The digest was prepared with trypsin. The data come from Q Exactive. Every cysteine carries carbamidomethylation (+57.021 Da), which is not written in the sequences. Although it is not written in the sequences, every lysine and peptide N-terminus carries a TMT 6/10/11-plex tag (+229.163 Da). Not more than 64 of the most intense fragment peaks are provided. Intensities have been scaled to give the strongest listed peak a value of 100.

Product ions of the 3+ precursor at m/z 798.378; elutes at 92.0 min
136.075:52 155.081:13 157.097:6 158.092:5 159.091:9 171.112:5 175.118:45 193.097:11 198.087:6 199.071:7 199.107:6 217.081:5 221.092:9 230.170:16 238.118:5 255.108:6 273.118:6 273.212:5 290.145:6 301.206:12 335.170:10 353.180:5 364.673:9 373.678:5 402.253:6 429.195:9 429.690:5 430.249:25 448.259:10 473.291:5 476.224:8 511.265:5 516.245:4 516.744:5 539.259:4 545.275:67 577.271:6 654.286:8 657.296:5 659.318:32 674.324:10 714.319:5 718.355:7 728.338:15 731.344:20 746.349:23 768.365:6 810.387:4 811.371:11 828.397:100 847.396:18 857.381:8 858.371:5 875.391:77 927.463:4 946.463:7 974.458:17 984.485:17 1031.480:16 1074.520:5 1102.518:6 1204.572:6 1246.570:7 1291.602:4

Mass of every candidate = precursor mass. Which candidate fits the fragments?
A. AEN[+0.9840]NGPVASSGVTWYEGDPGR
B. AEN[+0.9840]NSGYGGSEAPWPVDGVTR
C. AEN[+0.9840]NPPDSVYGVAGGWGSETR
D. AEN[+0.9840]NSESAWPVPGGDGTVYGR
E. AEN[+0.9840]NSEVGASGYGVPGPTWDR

Selected: E, AEN[+0.9840]NSEVGASGYGVPGPTWDR. Count the b and y ions that match: 5 for A, 6 for B, 5 for C, 8 for D and 21 for E.

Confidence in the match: 98%
Explained peaks: 136.075: Y immonium; 155.081: int. PG; 157.097: int. VG; 158.092: y1-NH3; 159.091: W immonium; 171.112: int. PT-CO; 175.118: y1; 193.097: int. GY-CO; 199.071: int. SE-H2O; 199.107: int. PT; 217.081: int. SE; 221.092: int. GY; 230.170: intact tag; 273.118: y2-NH3; 273.212: a1; 290.145: y2; 301.206: b1; 353.180: int. PGPT; 402.253: a2; 430.249: b2; 476.224: y3; 539.259: int. PGPTW; 545.275: b3; 577.271: y4; 654.286: int. PGPTWD; 657.296: y5-NH3; 659.318: b4; 674.324: y5; 714.319: y6-NH3; 718.355: a5; 728.338: b5-H2O; 731.344: y6; 746.349: b5; 810.387: y7-H2O; 811.371: y7-NH3; 828.397: y7; 847.396: a6; 857.381: b6-H2O; 858.371: b6-NH3; 875.391: b6; 927.463: y8; 946.463: a7; 974.458: b7; 984.485: y9; 1031.480: b8; 1074.520: a9; 1102.518: b9; 1204.572: y11; 1246.570: b11; 1291.602: y12